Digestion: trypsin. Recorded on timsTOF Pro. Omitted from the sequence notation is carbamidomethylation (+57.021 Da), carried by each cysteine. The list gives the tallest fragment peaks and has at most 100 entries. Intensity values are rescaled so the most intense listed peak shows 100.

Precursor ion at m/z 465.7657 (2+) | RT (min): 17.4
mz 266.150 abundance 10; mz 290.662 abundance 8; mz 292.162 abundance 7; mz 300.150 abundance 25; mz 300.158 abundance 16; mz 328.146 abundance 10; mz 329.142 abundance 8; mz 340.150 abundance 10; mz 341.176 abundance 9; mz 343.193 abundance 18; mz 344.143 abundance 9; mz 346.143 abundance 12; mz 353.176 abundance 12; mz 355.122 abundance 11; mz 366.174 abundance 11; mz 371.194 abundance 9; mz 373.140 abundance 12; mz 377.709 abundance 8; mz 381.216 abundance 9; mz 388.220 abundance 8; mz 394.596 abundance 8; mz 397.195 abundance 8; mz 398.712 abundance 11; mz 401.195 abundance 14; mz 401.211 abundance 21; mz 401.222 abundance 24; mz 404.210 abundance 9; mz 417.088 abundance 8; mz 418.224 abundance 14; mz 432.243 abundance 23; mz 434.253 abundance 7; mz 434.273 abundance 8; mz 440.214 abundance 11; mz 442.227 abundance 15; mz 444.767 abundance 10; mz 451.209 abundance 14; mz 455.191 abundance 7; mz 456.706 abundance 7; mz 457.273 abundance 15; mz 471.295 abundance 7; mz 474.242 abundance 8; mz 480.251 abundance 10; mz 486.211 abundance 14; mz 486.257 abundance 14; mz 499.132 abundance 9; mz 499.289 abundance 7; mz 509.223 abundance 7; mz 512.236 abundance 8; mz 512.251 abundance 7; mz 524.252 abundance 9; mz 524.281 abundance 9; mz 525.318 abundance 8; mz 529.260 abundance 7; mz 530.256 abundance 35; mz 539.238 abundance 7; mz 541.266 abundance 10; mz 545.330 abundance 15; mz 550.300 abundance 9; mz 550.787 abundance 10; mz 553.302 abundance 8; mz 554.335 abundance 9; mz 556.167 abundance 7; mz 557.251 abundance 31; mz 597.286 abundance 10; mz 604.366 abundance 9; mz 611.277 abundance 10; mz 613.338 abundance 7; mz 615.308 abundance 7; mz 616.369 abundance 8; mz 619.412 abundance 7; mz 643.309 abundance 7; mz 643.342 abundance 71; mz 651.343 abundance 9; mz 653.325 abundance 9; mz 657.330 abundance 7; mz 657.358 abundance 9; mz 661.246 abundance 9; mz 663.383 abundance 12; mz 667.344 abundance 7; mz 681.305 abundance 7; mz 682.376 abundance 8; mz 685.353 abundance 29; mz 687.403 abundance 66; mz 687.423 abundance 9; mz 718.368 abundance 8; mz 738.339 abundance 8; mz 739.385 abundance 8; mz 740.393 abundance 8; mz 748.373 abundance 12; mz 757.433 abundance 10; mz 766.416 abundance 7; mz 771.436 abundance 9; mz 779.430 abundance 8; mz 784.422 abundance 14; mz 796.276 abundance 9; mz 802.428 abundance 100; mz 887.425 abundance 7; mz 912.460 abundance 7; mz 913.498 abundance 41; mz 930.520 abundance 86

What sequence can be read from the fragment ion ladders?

Charge 2+ and m/z 465.7657 put the neutral mass of the precursor at 929.517 Da.

y ladder as read from the C-terminus, with water plus a proton (19.018) as the base:
y ion 432.243: +413.225 = a gap of unknown composition
y ion 545.330: +113.087 = L/I
y ion 616.369: +71.039 = A
y ion 687.403: +71.034 = A
y ion 802.428: +115.025 = D
Difference between MH+ and the last y ion: 128.10 = K

b series, read from the N-terminus, starting from a proton (1.007):
b ion 499.289: +498.282 = a gap of unknown composition
b ion 685.353: +186.064 = a gap (could be W, or A + D, or E + G, in either order)
b ion 784.422: +99.069 = V
Last b ion to MH+ minus water: 128.09 = K

Sequence with mass gaps: KDAAL[186.064]VK. L stands for leucine or isoleucine, which have the same mass.

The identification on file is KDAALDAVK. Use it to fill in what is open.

186.064 = DA (calculated 186.064)
Peptide mass: 929.518 Da (calculated).

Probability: 0.99
Fragment annotation: 300.158 is internal ALD; 371.194 is internal DAAL; 432.243 is y4; 471.295 is a5; 499.289 is b5; 545.330 is y5; 597.286 is b6-NH3; 616.369 is y6; 657.358 is a7; 667.344 is b7-H2O; 685.353 is b7; 687.403 is y7; 766.416 is b8-H2O; 784.422 is b8; 802.428 is y8